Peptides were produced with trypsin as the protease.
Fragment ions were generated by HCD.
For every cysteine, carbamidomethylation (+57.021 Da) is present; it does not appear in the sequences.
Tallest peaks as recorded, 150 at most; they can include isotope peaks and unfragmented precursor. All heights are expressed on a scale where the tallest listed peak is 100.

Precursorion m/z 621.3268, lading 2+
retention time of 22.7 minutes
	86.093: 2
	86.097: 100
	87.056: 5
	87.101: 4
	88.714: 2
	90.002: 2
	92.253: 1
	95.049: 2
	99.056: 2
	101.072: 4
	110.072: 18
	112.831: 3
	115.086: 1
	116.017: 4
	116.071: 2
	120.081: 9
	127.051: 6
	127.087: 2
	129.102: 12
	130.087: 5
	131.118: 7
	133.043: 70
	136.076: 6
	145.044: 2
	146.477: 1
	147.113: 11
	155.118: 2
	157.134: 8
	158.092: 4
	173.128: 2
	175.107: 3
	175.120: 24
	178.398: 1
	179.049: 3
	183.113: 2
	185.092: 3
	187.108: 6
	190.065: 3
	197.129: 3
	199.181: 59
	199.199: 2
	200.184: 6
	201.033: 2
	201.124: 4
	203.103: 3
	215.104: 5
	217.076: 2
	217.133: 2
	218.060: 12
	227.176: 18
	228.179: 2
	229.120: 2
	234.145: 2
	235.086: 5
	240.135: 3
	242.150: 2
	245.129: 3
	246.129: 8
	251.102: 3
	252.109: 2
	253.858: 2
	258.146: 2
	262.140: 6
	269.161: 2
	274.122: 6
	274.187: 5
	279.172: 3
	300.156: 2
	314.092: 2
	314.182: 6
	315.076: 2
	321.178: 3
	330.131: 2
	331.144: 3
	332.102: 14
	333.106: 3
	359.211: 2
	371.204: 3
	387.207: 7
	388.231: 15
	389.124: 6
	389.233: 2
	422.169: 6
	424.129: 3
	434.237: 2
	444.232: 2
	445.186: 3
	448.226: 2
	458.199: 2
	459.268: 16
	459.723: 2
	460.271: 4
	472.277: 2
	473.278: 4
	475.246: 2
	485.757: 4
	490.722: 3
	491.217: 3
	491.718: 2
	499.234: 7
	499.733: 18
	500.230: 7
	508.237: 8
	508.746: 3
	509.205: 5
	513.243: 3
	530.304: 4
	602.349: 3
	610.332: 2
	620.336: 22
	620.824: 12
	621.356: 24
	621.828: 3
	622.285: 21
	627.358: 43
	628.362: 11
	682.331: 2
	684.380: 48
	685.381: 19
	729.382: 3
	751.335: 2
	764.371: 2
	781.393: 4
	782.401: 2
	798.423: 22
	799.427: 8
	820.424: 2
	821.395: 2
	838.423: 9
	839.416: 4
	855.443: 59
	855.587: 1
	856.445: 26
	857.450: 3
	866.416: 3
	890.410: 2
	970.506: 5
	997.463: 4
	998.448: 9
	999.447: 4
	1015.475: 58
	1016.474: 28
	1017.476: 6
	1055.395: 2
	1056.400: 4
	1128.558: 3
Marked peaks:
y1: 175.120
y2: 274.187
y3: 388.231
y4: 459.268
y5: 530.304
y6: 627.358
y6^2+: 314.182
y7: 684.380
y8: 798.423
y9: 855.443
y10: 1015.475
y10^2+: 508.237
y11: 1128.558
b2: 227.176
b3: 387.207
b4: 444.232
y1-17: 158.092
y3-17: 371.204
y6-17: 610.332
y8-17: 781.393
y9-17: 838.423
y10-17: 998.448
y10-17^2+: 499.733
a2: 199.181
a3: 359.211
CG-28 internal: 190.065
CG internal: 218.060
PAA internal: 240.135
LC-28 internal: 246.129
LC internal: 274.122
LCG internal: 331.144
CGN internal: 332.102
CGNG internal: 389.124
LCGN internal: 445.186
imm(L/I): 86.097
imm(N): 87.056
imm(C(cam)): 133.043
imm(L/I) isotope: 87.101
a2 isotope: 200.184
b2 isotope: 228.179
CGN internal isotope: 333.106
y3 isotope: 389.233
y4 isotope: 460.271
y10-17^2+ isotope: 500.230
y6 isotope: 628.362
y7 isotope: 685.381
y8-17 isotope: 782.401
y8 isotope: 799.427
y9 isotope: 856.445
y9 2nd isotope: 857.450
y10-17 isotope: 999.447
y10 isotope: 1016.474
y10 2nd isotope: 1017.476
Best match: LLCGNGPAANVR (99%)
Modifications: only the fixed ones; Molecular formula: C51H88N18O16S; Precursor mass error: +3.5 ppm; Explained intensity: 68%; Backbone bonds with an ion: 11 of 11; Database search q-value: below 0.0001